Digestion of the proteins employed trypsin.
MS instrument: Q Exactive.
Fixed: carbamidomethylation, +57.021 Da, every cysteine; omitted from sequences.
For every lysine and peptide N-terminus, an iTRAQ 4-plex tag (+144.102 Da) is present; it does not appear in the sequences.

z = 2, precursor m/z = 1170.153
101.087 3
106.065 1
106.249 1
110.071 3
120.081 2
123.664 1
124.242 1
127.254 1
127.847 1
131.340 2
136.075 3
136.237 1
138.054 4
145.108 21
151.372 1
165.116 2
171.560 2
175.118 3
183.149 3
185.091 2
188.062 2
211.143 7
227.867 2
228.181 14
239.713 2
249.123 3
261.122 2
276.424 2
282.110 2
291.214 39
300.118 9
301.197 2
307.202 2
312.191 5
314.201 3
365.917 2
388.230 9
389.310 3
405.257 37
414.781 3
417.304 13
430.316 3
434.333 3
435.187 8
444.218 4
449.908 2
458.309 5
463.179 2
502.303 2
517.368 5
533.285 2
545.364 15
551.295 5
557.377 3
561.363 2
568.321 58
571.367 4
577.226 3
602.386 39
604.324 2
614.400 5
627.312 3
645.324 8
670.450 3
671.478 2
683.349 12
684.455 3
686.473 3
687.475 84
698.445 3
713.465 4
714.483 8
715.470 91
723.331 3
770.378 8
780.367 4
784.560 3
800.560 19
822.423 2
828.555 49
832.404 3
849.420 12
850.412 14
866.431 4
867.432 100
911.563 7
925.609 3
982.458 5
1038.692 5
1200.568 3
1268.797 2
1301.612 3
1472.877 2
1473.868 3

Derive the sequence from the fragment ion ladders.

For precursor m/z 1170.153 and charge 2+: neutral mass 2338.291 Da.

From the C-terminus, the y series, with water plus one proton (19.018) as its origin:
y1 291.214: +272.196 = K(+144.10)
y2 405.257: +114.043 = N
y3 568.321: +163.064 = Y
y4 683.349: +115.028 = D
y5 770.378: +87.029 = S
y6 867.432: +97.054 = P
y7 982.458: +115.026 = D
y9 1200.568: +218.110 = perhaps A + F (order unknown)
y10 1301.612: +101.044 = T
The gap from the last y ion to the whole peptide (MH+) is 1037.69, which corresponds to a gap that this step does not resolve

Here is the b series, read from the N-terminus and starting from a proton (1.007):
b1 417.304: +416.297 = K(+144.10) with the terminal +144.10
b2 545.364: +128.060 = Q
b3 602.386: +57.022 = G
b4 715.470: +113.084 = L/I
b5 828.555: +113.085 = L/I
b6 925.609: +97.054 = P
b7 1038.692: +113.083 = L/I
b? 1472.877: +434.185 = a gap that this step does not resolve

From these steps alone: KQGLLPLT(218.110 Da)DPSDYNK. Any L could be I.

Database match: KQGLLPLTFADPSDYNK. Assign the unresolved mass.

218.110: FA, 218.106 by calculation
Calculated mass 2338.290 Da; observed 2338.291 Da.

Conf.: 99%
Matched peaks: y_1 = 291.214, y_2 = 405.257, y_3 = 568.321, y_4 = 683.349, y_5 = 770.378, y_6 = 867.432, y_7 = 982.458, y_9 = 1200.568, y_10 = 1301.612, b_1 = 417.304, b_2 = 545.364, b_3 = 602.386, b_4 = 715.470, b_5 = 828.555, b_6 = 925.609, b_7 = 1038.692, b_11 = 1472.877, y_2-NH3 = 388.230, y_3-NH3 = 551.295, y_6-H2O = 849.420, y_6-NH3 = 850.412, b_4-NH3 = 698.445, b_8-H2O^2+ = 561.363, b_9-H2O = 1268.797, a_1 = 389.310, a_2 = 517.368, a_4 = 687.475, a_5 = 800.560, int. LP-CO = 183.149, int. PS = 185.091, int. LP = 211.143, int. TF = 249.123, int. DPS-H2O = 282.110, int. DPS = 300.118, int. PLT = 312.191, int. TFAD = 435.187, int. PSDY = 463.179, int. PSDYN = 577.226, int. PLTFAD = 645.324, imm F = 120.081, imm Y = 136.075, cleaved tag = 145.108, b_11 13C = 1473.868